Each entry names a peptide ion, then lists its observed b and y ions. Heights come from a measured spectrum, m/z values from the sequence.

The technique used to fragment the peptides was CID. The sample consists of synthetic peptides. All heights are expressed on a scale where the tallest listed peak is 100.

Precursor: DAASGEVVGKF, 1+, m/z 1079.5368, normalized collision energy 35
345.140 (7)[b4]  351.203 (9)[y3]  402.162 (3)[b5]
450.271 (38)[y4]  531.205 (35)[b6]  549.340 (34)[y5]
630.273 (100)[b7]  678.382 (6)[y6]  729.341 (75)[b8]
735.404 (17)[y7]  786.363 (34)[b9]  822.436 (33)[y8]
893.473 (26)[y9]  914.458 (21)[b10]  964.510 (81)[y10]

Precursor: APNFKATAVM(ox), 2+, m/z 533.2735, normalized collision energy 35
166.053 (32)[y1]  169.097 (2)[b2]  265.122 (20)[y2]
283.140 (3)[b3]  336.159 (10)[y3]  392.207 (1)[y7^2]
401.216 (2)[b8^2]  430.208 (11)[b4]  437.206 (18)[y4]
449.229 (8)[y8^2]  450.751 (7)[b9^2]  497.755 (86)[y9^2]
508.244 (7)[y5]  558.303 (8)[b5]  629.341 (5)[b6]
636.339 (24)[y6]  730.388 (16)[b7]  783.407 (16)[y7]
801.425 (25)[b8]  897.450 (25)[y8]  900.494 (100)[b9]

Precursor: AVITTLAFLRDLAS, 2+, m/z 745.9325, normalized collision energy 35
543.837 (4)[b10^2]  561.299 (5)[y5]  599.376 (3)[b6]
601.351 (19)[b11^2]  657.893 (33)[b12^2]  670.413 (3)[b7]
674.383 (3)[y6]  693.411 (100)[b13^2]  710.414 (2)[y13^2]
817.482 (2)[b8]  821.452 (3)[y7]  892.489 (3)[y8]
930.566 (4)[b9]  1086.667 (7)[b10]  1201.694 (16)[b11]
1314.778 (4)[b12]

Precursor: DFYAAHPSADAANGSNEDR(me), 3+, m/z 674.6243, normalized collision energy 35
217.106 (1)[y3^2]  263.103 (13)[b2]  304.162 (8)[y2]
346.154 (2)[y6^2]  353.153 (2)[b6^2]  403.175 (17)[y7^2]
426.166 (11)[b3]  433.204 (11)[y3]  438.694 (9)[y8^2]
474.212 (3)[y9^2]  480.714 (2)[b9^2]  497.203 (9)[b4]
531.726 (4)[y10^2]  538.228 (11)[b10^2]  547.247 (31)[y4]
568.240 (11)[b5]  573.746 (56)[b11^2]  609.265 (100)[b12^2]
610.761 (17)[y12^2]  634.279 (31)[y5]  659.287 (9)[y13^2]
666.286 (41)[b13^2]  691.301 (61)[y6]  694.797 (35)[b14^2]
705.299 (8)[b6]  727.816 (6)[y14^2]  738.313 (16)[b15^2]
763.335 (8)[y15^2]  795.334 (9)[b16^2]  798.854 (7)[y16^2]
802.352 (2)[b7]  805.344 (51)[y7]  859.856 (22)[b17^2]
876.381 (9)[y8]  880.385 (43)[y17^2]  889.384 (10)[b8]
917.369 (7)[b18^2]  947.418 (2)[y9]  960.421 (6)[b9]
1075.448 (13)[b10]  1146.485 (17)[b11]  1217.522 (22)[b12]
1331.565 (2)[b13]

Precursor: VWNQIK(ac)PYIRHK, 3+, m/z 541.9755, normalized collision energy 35
284.172 (2)[y2]  286.155 (17)[b2]  400.198 (3)[b3]
406.227 (1)[b6^2]  407.240 (5)[y6^2]  492.293 (11)[y7^2]
528.257 (3)[b4]  536.285 (8)[b8^2]  548.835 (1)[y8^2]
612.864 (9)[y9^2]  641.341 (5)[b5]  669.886 (100)[y10^2]
670.877 (2)[b10^2]  739.407 (2)[b11^2]  762.925 (13)[y11^2]
811.446 (1)[b6]  813.473 (6)[y6]

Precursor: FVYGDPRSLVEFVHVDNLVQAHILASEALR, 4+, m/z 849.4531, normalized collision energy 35
359.240 (3)[y3]  410.207 (2)[b3]  436.586 (1)[y12^3]
436.764 (1)[y8^2]  461.725 (1)[b8^2]  474.281 (2)[y13^3]
488.283 (3)[y4]  505.293 (8)[y9^2]  512.295 (2)[y14^3]
518.267 (2)[b9^2]  540.812 (3)[y10^2]  549.616 (1)[b14^3]
550.637 (2)[y15^3]  567.801 (2)[b10^2]  575.315 (9)[y5]
582.256 (12)[b5]  583.660 (6)[y16^3]  604.841 (3)[y11^2]
620.981 (1)[b16^3]  629.346 (28)[y17^3]  632.322 (7)[b11^2]
646.352 (23)[y6]  654.375 (5)[y12^2]  658.995 (2)[b17^3]
662.369 (6)[y18^3]  679.309 (2)[b6]  696.690 (3)[b18^3]
705.856 (12)[b12^2]  710.917 (5)[y13^2]  711.392 (15)[y19^3]
729.713 (3)[b19^3]  754.406 (7)[y20^3]  755.390 (10)[b13^2]
759.436 (66)[y7]  767.939 (13)[y14^2]  772.399 (4)[b20^3]
796.078 (6)[b21^3]  823.920 (32)[b14^2]  825.452 (25)[y15^2]
835.410 (10)[b7]  841.764 (4)[b22^3]  872.520 (27)[y8]
873.454 (29)[b15^2]  874.986 (20)[y16^2]  879.459 (17)[b23^3]
906.168 (4)[y24^3]  917.154 (20)[b24^3]  922.442 (6)[b8]
930.968 (5)[b16^2]  938.519 (100)[y25^3]  940.833 (7)[b25^3]
943.516 (39)[y17^2]  976.861 (6)[y26^3]  987.989 (5)[b17^2]
993.050 (8)[y18^2]  995.868 (6)[y27^3]  1009.579 (15)[y9]
1012.857 (9)[b27^3]  1035.526 (9)[b9]  1036.536 (11)[b28^3]
1044.531 (27)[b18^2]  1050.223 (46)[y28^3]  1066.584 (8)[y19^2]
1074.231 (5)[b29^3]  1080.616 (9)[y10]  1083.246 (5)[y29^3]
1094.065 (18)[b19^2]  1131.105 (5)[y20^2]  1134.594 (3)[b10]
1158.095 (15)[b20^2]  1180.640 (2)[y21^2]  1193.613 (36)[b21^2]
1208.675 (10)[y11]  1237.182 (1)[y22^2]  1262.143 (2)[b22^2]
1263.637 (10)[b11]  1280.698 (3)[y23^2]  1307.743 (2)[y12]
1410.705 (3)[b12]  1509.774 (10)[b13]

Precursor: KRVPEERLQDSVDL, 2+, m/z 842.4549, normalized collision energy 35
285.203 (1)[b2]  568.830 (3)[b9^2]  610.367 (8)[b5]
626.344 (32)[b10^2]  719.394 (4)[b12^2]  739.410 (3)[b6]
776.908 (100)[b13^2]  778.407 (11)[y13^2]  945.500 (3)[y8]
1074.543 (6)[y9]  1300.638 (3)[y11]  1399.706 (3)[y12]
1555.807 (1)[y13]

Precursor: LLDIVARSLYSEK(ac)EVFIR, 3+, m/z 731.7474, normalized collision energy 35
227.175 (3)[b2]  288.203 (14)[y2]  342.202 (10)[b3]
391.250 (1)[b7^2]  417.248 (9)[y6^2]  435.271 (56)[y3]
455.286 (6)[b4]  481.769 (7)[y7^2]  491.308 (4)[b9^2]
525.285 (22)[y8^2]  534.340 (22)[y4]  554.355 (6)[b5]
572.840 (15)[b10^2]  606.817 (28)[y9^2]  616.356 (7)[b11^2]
625.392 (3)[b6]  663.382 (40)[y5]  680.877 (9)[b12^2]
706.875 (4)[y11^2]  765.930 (13)[b13^2]  781.493 (7)[b7]
784.925 (11)[y12^2]  820.444 (33)[y13^2]  830.451 (32)[b14^2]
833.488 (25)[y6]  868.525 (8)[b8]  869.978 (46)[y14^2]
879.985 (78)[b15^2]  926.520 (15)[y15^2]  953.520 (53)[b16^2]
962.531 (8)[y7]  981.609 (30)[b9]  984.033 (100)[y16^2]
1010.062 (86)[b17^2]  1040.575 (5)[y17^2]  1049.563 (26)[y8]
1144.672 (27)[b10]  1212.626 (18)[y9]  1231.704 (6)[b11]
1360.747 (5)[b12]

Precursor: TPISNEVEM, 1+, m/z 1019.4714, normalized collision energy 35
312.192 (4)[b3]  378.169 (2)[y3]  399.224 (6)[b4]
507.212 (1)[y4]  513.267 (14)[b5]  621.255 (3)[y5]
642.309 (62)[b6]  708.287 (13)[y6]  741.378 (82)[b7]
821.371 (4)[y7]  870.420 (100)[b8]  918.424 (6)[y8]

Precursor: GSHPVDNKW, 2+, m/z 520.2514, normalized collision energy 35
205.097 (11)[y1]  282.120 (41)[b3]  333.192 (3)[y2]
379.172 (5)[b4]  418.206 (9)[b8^2]  447.235 (39)[y3]
448.225 (55)[y7^2]  478.241 (9)[b5]  491.741 (3)[y8^2]
562.262 (5)[y4]  593.268 (51)[b6]  661.330 (3)[y5]
707.311 (12)[b7]  758.383 (100)[y6]  835.406 (33)[b8]

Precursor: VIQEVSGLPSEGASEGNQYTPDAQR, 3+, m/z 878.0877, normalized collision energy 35
293.651 (2)[y5^2]  303.178 (1)[y2]  341.218 (3)[b3]
344.175 (6)[y6^2]  374.215 (8)[y3]  425.706 (2)[y7^2]
470.261 (10)[b4]  489.242 (2)[y4]  546.757 (2)[y9^2]
569.329 (19)[b5]  575.268 (5)[y10^2]  586.294 (73)[y5]
656.361 (9)[b6]  683.305 (9)[y12^2]  687.342 (31)[y6]
713.383 (14)[b7]  718.824 (6)[y13^2]  747.334 (12)[y14^2]
811.856 (12)[y15^2]  826.467 (95)[b8]  850.405 (51)[y7]
855.372 (13)[y16^2]  903.898 (100)[y17^2]  923.520 (5)[b9]
960.440 (17)[y18^2]  978.464 (7)[y8]  988.951 (13)[y19^2]
1010.552 (7)[b10]  1032.467 (40)[y20^2]  1082.001 (2)[y21^2]
1092.507 (5)[y9]  1139.594 (9)[b11]  1146.522 (10)[y22^2]
1149.528 (10)[y10]  1196.616 (5)[b12]  1267.653 (8)[b13]
1278.571 (3)[y11]  1354.685 (3)[b14]  1365.603 (2)[y12]
1483.728 (6)[b15]  1540.749 (1)[b16]  1654.792 (2)[b17]

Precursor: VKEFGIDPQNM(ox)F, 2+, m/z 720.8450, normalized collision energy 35
228.171 (3)[b2]  313.122 (4)[y2]  357.213 (5)[b3]
427.165 (9)[y3]  443.737 (2)[b8^2]  504.282 (7)[b4]
507.766 (1)[b9^2]  555.223 (7)[y4]  561.303 (5)[b5]
564.788 (2)[b10^2]  638.306 (45)[b11^2]  652.276 (100)[y5]
671.311 (7)[y11^2]  674.387 (98)[b6]  767.303 (98)[y6]
789.414 (99)[b7]  880.387 (4)[y7]  886.467 (1)[b8]
937.408 (14)[y8]  1014.525 (16)[b9]  1084.477 (7)[y9]
1128.568 (10)[b10]  1213.519 (9)[y10]